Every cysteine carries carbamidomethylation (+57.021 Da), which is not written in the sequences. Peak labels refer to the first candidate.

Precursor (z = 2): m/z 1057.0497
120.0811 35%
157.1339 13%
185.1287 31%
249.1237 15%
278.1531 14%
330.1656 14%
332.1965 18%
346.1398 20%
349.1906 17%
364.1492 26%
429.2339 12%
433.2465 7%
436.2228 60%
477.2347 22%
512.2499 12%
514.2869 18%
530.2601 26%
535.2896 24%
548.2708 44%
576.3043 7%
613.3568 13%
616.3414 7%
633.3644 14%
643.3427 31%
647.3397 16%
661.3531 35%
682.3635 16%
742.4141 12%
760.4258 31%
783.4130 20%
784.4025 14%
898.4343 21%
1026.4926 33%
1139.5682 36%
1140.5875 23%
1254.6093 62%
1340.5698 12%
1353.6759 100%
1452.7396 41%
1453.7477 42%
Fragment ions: 278.1531 [y2], 349.1906 [y3], 436.2228 [y4], 535.2896 [y5], 682.3635 [y6], 783.4130 [y7], 898.4343 [y8], 1026.4926 [y9], 1139.5682 [y10], 1254.6093 [y11], 1353.6759 [y12], 1452.7396 [y13], 185.1287 [b2], 332.1965 [b3], 433.2465 [b4], 548.2708 [b5], 661.3531 [b6], 760.4258 [b7], 530.2601 [b5-H2O], 643.3427 [b6-H2O], 742.4141 [b7-H2O], 157.1339 [a2], 633.3644 [a6], 249.1237 [internal FT], 330.1656 [internal TDL], 346.1398 [internal FTD-H2O], 364.1492 [internal FTD], 429.2339 [internal TDLV], 477.2347 [internal LFTD], 120.0811 [imm F], 1453.7477 [y13 iso1]
Top candidate: ALFTDLVVDLQDTFVSAMK - 99%
Mass error: +1.7 ppm
Bonds covered: 16 of 18
Species: Homo sapiens
Precursor neutral mass: 2112.085 Da
Order taken from the database: A1-L2, M18-K19

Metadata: Species of origin: Homo sapiens. Fragmentation technique: HCD.